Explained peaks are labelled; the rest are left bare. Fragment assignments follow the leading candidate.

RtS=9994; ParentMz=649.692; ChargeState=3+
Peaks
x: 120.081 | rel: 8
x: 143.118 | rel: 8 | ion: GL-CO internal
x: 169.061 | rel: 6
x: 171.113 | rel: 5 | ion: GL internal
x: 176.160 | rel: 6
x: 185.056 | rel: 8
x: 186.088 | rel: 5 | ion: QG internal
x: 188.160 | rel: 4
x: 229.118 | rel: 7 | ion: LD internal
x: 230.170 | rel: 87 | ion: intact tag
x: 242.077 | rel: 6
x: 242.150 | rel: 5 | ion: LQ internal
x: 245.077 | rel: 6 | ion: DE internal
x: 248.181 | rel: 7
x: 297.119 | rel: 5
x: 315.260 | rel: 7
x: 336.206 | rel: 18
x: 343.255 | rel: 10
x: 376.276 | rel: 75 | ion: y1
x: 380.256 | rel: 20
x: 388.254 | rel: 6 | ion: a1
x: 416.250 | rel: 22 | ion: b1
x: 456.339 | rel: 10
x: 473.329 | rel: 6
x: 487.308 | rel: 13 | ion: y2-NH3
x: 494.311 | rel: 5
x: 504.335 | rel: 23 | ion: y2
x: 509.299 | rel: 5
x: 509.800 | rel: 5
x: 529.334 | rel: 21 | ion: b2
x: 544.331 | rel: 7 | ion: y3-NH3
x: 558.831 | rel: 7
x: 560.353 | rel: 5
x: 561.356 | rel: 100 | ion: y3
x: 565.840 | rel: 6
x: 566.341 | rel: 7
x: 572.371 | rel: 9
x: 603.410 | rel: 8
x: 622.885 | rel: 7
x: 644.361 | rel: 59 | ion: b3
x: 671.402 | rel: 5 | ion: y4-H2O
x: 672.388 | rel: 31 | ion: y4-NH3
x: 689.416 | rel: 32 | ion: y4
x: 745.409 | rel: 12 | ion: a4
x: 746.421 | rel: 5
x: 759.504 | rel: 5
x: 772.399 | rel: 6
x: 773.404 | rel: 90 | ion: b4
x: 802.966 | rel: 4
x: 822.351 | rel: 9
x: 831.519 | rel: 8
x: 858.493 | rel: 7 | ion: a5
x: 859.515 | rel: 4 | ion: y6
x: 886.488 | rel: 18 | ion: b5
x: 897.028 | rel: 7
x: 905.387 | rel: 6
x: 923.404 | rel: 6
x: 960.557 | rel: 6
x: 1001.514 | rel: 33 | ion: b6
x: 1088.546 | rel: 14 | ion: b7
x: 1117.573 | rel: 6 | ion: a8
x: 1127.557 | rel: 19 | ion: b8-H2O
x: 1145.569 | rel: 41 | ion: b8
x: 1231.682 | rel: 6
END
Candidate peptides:
1. [+229.1629]-WLDELDSGLQGQK[+229.1629], very strong, 99%
Calculated monoisotopic mass: 1946.0515 Da | Share of listed intensity explained: 75% | Bonds covered: 12 of 12 | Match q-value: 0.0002 | Species: Homo sapiens | Order not fixed by the main ion series: none

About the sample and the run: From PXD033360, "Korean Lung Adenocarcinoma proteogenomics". Species: Homo sapiens. The digest was prepared with trypsin. Fragmentation: HCD; instrument: Q Exactive.